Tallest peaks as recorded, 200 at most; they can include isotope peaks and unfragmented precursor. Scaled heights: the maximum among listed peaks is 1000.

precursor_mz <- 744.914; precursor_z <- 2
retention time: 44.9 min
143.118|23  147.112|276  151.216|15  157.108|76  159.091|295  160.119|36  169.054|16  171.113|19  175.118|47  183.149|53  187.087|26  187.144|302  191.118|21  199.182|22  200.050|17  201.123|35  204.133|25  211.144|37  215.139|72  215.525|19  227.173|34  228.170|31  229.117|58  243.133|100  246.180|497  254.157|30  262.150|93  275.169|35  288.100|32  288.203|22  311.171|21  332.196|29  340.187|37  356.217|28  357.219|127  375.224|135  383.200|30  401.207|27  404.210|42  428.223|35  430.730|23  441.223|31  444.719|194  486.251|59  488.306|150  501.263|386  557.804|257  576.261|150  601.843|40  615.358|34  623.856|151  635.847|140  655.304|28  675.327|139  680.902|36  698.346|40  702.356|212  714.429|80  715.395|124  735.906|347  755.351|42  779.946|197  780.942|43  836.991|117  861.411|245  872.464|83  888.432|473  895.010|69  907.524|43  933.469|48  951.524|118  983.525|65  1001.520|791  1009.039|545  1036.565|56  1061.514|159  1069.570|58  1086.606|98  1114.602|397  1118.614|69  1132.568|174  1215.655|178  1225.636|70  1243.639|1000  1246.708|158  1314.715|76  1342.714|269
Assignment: RPEFTAWLLEVK
Estimated confidence: 99%
Other candidates: none found
Mods: none | Monoisotopic mass: 1487.8136 Da | Matched intensity: 59% | Order not fixed by the main ion series: R1-P2, F4-A6
Peak identities: y1 147.112, Imm-W 159.091, internal LL-CO 199.182, internal EV-CO 201.123, internal LE-CO 215.139, internal LL 227.173, y2-H2O 228.170, internal EV 229.117, internal LE 243.133, y2 246.180, b2 254.157, internal LLE 356.217, y3 375.224, b3 383.200, b7++ 444.719, y4 488.306, b8++ 501.263, b9++ 557.804, b6 702.356, prec-H2O++ 735.906, b7 888.432, b8 1001.520, a9 1086.606, b9 1114.602, a10 1215.655, b10-H2O 1225.636, b10 1243.639, y11-H2O 1314.715, b11 1342.714

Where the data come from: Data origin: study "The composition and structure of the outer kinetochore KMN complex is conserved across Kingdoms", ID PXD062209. Biological source: Arabidopsis thaliana. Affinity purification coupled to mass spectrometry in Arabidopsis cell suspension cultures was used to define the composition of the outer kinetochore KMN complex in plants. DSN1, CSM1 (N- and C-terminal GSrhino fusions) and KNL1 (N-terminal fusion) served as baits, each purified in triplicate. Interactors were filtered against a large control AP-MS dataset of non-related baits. Sample conditions: material: cell suspension culture; extract: GSrhino affinity purification, on-bead digest. Enzymatic digestion was performed using trypsin. The measurements were made on Q Exactive.